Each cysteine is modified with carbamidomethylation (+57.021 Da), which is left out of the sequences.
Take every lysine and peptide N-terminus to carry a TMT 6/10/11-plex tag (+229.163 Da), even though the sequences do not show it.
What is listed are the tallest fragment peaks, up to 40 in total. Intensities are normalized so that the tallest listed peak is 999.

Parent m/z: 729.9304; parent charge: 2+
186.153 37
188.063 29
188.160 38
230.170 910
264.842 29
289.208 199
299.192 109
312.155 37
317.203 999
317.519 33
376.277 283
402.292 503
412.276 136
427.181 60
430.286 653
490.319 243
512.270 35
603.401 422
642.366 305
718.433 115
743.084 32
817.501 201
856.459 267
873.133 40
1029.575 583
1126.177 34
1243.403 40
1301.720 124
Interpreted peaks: {"230.170": "cleaved tag", "289.208": "a1", "312.155": "internal-PDV", "317.203": "b1", "376.277": "y1", "402.292": "a2", "412.276": "b2-H2O", "427.181": "internal-PDVD", "430.286": "b2", "490.319": "y2", "603.401": "y3", "642.366": "b4", "718.433": "y4", "817.501": "y5", "856.459": "b6", "1029.575": "y7"}
Sequence: SIPDVDLNK, near certain, 99%
PTMs: only the fixed ones | Precursor error: -2.3 ppm | Intensity explained: 91% | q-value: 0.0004 | Source protein: Mitogen-activated protein kinase kinase kinase 4 (MAP3K4, Q9Y6R4) | Location: 178-186 | Residues whose order the peaks leave open: P3-D4

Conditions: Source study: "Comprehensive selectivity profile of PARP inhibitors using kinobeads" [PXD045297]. Sample: Homo sapiens. enzyme=trypsin.